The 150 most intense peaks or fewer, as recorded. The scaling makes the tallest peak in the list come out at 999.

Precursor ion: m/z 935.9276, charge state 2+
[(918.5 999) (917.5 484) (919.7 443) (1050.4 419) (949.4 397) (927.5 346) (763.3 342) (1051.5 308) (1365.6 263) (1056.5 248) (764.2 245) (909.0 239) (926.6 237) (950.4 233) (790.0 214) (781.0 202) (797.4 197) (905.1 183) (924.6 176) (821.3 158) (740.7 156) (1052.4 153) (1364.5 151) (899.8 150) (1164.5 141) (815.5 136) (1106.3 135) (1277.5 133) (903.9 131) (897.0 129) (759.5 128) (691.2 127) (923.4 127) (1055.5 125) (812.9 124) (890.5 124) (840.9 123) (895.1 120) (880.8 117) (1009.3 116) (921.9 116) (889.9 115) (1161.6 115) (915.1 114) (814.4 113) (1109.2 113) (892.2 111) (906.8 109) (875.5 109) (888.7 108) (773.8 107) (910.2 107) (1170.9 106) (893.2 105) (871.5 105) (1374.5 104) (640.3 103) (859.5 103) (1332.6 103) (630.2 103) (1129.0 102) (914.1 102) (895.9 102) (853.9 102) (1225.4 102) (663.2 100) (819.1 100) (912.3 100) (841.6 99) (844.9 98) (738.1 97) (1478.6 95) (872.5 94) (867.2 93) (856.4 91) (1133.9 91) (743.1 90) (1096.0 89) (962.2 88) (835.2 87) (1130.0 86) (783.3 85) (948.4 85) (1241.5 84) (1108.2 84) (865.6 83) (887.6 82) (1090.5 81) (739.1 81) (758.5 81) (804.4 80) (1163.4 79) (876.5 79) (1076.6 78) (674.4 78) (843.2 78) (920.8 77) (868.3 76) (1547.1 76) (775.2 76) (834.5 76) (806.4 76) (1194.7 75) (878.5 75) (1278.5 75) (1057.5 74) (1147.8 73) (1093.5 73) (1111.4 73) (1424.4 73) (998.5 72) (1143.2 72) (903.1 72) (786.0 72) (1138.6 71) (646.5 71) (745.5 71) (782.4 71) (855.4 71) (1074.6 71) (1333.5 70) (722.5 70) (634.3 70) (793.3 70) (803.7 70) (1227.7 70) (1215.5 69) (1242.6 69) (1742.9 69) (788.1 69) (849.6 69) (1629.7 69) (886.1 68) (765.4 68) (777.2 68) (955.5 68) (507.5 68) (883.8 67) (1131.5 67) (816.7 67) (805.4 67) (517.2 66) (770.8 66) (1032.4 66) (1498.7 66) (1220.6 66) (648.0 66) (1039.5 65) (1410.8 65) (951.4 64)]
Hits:
- YETLSNLTWEQDSER (0.99)
Calculated monoisotopic mass: 1869.8381 Da
Mass error: +1.4 ppm
Backbone bonds with an ion: 8 of 14
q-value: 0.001
Measured neutral mass: 1869.841 Da
Annotation: 634.3 = y5, 763.3 = y6, 949.4 = y7, 1050.4 = y8, 1277.5 = y10, 1364.5 = y11, 790.0 = y13++, 821.3 = b7, 1365.6 = b11, 1032.4 = y8-H2O, 804.4 = b7-NH3, 1090.5 = b9-H2O, 1220.6 = b10-NH3, 950.4 = y7 isotope, 1051.5 = y8 isotope, 1278.5 = y10 isotope

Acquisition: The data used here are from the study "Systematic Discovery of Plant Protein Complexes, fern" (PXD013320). The sample originates from Ceratopteris richardii. Experimental condition: run type: fraction series; material: frond extract; extract: native extract, size exclusion chromatography. Protease for the digest: trypsin. The instrument used was Orbitrap Fusion. Fragment tolerance: 0.5 m/z.